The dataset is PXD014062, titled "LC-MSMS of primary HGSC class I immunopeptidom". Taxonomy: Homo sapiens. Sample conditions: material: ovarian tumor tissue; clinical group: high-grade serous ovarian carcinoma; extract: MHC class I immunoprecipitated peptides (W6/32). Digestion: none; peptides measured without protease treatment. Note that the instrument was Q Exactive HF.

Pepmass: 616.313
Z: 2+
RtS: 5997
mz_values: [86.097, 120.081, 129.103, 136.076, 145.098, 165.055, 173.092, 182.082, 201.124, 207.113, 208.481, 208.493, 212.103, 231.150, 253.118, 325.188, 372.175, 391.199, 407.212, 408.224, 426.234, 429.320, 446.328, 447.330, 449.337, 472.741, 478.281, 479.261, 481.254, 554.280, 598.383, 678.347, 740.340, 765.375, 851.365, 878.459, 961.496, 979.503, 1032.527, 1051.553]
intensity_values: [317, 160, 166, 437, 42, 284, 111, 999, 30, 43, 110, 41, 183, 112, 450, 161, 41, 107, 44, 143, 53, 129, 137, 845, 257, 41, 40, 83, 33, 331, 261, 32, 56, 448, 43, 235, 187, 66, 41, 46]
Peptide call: KMFFPNLTAY
Probability: 99%
Explained intensity: 59%
Backbone bonds with an ion: 6 of 9
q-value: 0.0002
From protein: Nucleoside diphosphate kinase homolog 5 (NME5, P56597)
Protein positions: 64-73
Taxon: Homo sapiens
Observed mass: 1230.611 Da
Order not fixed by the main ion series: K1-F3, P5-N6
Ions assigned: [(86.097, "immonium L/I"), (120.081, "immonium F"), (136.076, "immonium Y"), (145.098, "TA-CO internal"), (173.092, "TA internal"), (182.082, "y1"), (212.103, "PN internal"), (253.118, "y2"), (325.188, "PNL internal"), (407.212, "b3"), (426.234, "PNLT internal"), (481.254, "b8-H2O 2+"), (554.280, "b4"), (678.347, "y6"), (765.375, "b6"), (878.459, "b7"), (961.496, "b8-H2O"), (979.503, "b8"), (1032.527, "b9-H2O")]